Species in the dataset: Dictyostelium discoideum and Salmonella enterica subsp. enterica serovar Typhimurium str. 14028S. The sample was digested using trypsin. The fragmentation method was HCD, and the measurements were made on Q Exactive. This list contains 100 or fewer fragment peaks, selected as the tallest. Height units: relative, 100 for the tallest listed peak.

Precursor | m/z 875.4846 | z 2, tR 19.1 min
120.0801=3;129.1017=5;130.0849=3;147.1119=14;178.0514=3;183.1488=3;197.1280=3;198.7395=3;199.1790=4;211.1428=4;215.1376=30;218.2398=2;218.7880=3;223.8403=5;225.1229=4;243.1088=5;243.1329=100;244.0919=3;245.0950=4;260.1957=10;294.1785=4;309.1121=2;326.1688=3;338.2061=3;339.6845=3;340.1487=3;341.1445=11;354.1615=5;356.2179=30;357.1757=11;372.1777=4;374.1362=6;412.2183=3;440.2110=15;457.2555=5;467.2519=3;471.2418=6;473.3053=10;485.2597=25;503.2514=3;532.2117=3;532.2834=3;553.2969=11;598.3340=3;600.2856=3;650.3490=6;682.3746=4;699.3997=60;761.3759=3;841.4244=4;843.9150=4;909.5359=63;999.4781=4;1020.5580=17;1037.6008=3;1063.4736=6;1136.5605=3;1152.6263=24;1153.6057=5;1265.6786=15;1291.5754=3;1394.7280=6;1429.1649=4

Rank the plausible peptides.
1. IELELDQPLPENVLK (confidence 99%)

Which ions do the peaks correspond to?
147.11 = y1; 260.20 = y2; 473.31 = y4; 699.40 = y6; 909.54 = y8; 1037.60 = y9; 1152.63 = y10; 243.13 = b2; 356.22 = b3; 485.26 = b4; 598.33 = b5; 841.42 = b7; 129.10 = y1-H2O; 130.08 = y1-NH3; 682.37 = y6-NH3; 1020.56 = y9-NH3; 225.12 = b2-H2O; 338.21 = b3-H2O; 467.25 = b4-H2O; 215.14 = a2; 183.15 = PL-CO internal; 211.14 = PL internal; 244.09 = DQ internal; 341.14 = DQP internal; 354.16 = ELE-H2O internal; 357.18 = LDQ internal; 372.18 = ELE internal; 440.21 = PENV internal; 471.24 = LELD internal; 553.30 = PENVL internal; 650.35 = PLPENV internal